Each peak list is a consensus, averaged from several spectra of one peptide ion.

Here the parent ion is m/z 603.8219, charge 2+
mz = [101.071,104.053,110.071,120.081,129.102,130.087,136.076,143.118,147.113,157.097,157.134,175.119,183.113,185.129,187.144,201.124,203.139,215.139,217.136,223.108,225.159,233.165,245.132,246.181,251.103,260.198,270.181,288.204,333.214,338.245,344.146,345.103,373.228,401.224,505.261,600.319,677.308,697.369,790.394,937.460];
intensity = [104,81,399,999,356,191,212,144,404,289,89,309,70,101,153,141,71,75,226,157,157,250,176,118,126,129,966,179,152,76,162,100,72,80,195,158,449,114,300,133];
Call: VGLFLGDGDSVK
Confidence in the match: very high
Matched intensity: 54%; Cleavages seen: 8 of 11; Source protein: Acetylglutamate kinase (argB, P0A6C8); Residues: 100-111; Species: Escherichia coli
Ions assigned:
120.081  imm F
129.102  a2
130.087  y1-NH3
147.113  y1
157.097  b2
246.181  y2
270.181  b3
333.214  y3
345.103  internal-GDGD
505.261  y5
677.308  y7
790.394  y8
937.460  y9

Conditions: The sample was prepared from Escherichia coli. Precursors were fragmented using HCD.